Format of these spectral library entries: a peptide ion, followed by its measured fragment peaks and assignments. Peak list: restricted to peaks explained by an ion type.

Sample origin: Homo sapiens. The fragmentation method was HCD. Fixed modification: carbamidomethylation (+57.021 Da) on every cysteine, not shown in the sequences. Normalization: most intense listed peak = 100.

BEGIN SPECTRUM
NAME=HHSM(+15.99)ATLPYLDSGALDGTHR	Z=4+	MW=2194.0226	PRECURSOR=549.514
m/z | Abund | annotation
:-: | :-: | :-:
332.136 | 100 | b6-H2O 2+
470.247 | 91 | y4
701.341 | 87 | y13 2+
585.273 | 85 | y5
233.128 | 83 | internal PY-CO
663.265 | 72 | b6-H2O
261.123 | 68 | internal PY
1028.476 | 64 | y10
1141.559 | 46 | y11
275.125 | 45 | b2
913.449 | 44 | y9
698.357 | 42 | y6
794.358 | 36 | b7
826.414 | 35 | y8
489.232 | 35 | internal PYLD
136.076 | 30 | imm. Y
175.119 | 30 | y1
341.142 | 29 | b6 2+
681.272 | 27 | b6
571.281 | 25 | y11 2+
255.099 | 25 | b4 2+
776.348 | 22 | b7-H2O
290.618 | 20 | b5 2+
388.679 | 18 | b7-H2O 2+
374.206 | 18 | internal LPY
110.071 | 18 | imm. H
END SPECTRUM
Confidence: 99%

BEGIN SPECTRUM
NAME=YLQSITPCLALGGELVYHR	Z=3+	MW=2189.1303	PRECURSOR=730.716
m/z | Abund | annotation
:-: | :-: | :-:
136.075 | 100 | imm. Y
930.477 | 64 | y8
249.159 | 57 | a2
175.118 | 31 | y1
1043.561 | 29 | y9
743.387 | 29 | y13 2+ 13C
101.071 | 27 | imm. Q
1114.594 | 24 | y10
258.090 | 21 | internal PC
277.153 | 19 | b2
371.174 | 19 | internal PCL
475.239 | 18 | y3
742.883 | 17 | y13 2+
873.456 | 15 | y7
1485.773 | 14 | y13 13C
442.210 | 14 | internal PCLA
574.309 | 12 | y4
133.042 | 11 | imm. C(cam)
687.392 | 11 | y5
1484.757 | 10 | y13
312.179 | 10 | y2
201.122 | 10 | internal SI
END SPECTRUM
Confidence: 99%

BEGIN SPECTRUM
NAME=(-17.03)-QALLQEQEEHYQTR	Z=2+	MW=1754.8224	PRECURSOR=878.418
m/z | Abund | annotation
:-: | :-: | :-:
567.289 | 100 | y4
704.348 | 84 | y5
1219.533 | 68 | y9
404.225 | 65 | y3
409.245 | 60 | b4
833.391 | 54 | y6
962.431 | 51 | y7
1090.489 | 49 | y8
869.909 | 46 | precursor-NH3 2+
381.250 | 41 | a4
276.166 | 39 | y2
1189.551 | 34 | b10
242.150 | 24 | internal LQ
258.109 | 23 | internal QE
537.304 | 22 | b5
1347.589 | 22 | y10
1352.617 | 21 | b11
175.119 | 20 | y1
869.413 | 19 | precursor-H2O 2+
296.161 | 19 | b3
730.840 | 18 | y11 2+
665.790 | 17 | y10-NH3 2+
923.449 | 16 | b8
1073.466 | 11 | y8-NH3
674.297 | 11 | y10 2+
386.167 | 10 | internal QEQ
426.271 | 8 | internal ALLQ
787.383 | 8 | y12 2+
1072.482 | 8 | y8-H2O
1202.518 | 8 | y9-NH3
268.166 | 8 | a3
355.234 | 8 | internal LLQ
1480.674 | 8 | b12
1201.535 | 7 | y9-H2O
240.098 | 7 | internal QE-H2O
END SPECTRUM
Confidence: 99%